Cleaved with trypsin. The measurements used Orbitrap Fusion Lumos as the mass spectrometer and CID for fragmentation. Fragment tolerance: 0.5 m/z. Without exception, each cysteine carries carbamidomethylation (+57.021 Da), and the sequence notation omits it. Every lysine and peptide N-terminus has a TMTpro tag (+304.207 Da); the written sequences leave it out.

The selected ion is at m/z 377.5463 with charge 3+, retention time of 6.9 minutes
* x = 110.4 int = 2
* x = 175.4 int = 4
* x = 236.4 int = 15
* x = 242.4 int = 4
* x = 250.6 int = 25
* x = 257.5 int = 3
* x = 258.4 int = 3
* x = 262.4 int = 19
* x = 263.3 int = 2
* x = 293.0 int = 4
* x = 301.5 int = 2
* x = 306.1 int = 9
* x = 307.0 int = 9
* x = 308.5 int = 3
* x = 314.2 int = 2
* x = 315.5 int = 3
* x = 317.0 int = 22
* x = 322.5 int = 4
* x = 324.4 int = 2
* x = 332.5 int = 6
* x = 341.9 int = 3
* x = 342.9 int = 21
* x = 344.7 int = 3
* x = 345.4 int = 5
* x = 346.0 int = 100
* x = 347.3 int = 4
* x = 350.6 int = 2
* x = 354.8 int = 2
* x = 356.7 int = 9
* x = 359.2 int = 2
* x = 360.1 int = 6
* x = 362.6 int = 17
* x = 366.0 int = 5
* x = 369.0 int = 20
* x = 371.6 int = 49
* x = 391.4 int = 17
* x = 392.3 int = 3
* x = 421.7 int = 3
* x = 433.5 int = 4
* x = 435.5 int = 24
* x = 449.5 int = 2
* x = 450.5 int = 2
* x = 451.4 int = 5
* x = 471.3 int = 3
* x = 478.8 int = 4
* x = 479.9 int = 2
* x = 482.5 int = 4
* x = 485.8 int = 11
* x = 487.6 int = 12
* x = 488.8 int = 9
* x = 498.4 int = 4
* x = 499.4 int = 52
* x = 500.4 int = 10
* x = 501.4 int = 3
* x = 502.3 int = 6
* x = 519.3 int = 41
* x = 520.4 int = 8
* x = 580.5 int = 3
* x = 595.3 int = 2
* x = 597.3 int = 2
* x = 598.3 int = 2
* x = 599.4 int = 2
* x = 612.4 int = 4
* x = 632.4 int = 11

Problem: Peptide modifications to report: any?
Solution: Negative.

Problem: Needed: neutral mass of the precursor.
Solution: 1129.617 Da = 3 × (m/z − 1.00728).

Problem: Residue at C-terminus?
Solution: Arginine, i.e. R.

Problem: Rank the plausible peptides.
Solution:
* GHIQESR (confidence 0.99)

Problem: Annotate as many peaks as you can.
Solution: 499.4 [b2]; 519.3 [y4]; 250.6 [b2²⁺]; 435.5 [b5²⁺]; 317.0 [y5²⁺]; 262.4 [y2]; 391.4 [y3]; 632.4 [y5]; 500.4 [b2 isotope]; 307.0 [b3²⁺]; 520.4 [y4 isotope]; 175.4 [y1]; 612.4 [b3]; 392.3 [y3 isotope]

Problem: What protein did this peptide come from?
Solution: RNA pseudouridylate synthase domain-containing protein 1 (RPUSD1, Q9UJJ7), residues 105 to 111.

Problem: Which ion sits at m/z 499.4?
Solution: The ion observed at m/z 499.4 is b2. It represents the first 2 residues (GH), charge 1+.

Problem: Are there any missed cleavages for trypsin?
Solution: It has none.

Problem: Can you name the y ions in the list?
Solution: y1, y2, y3, y4 and y5.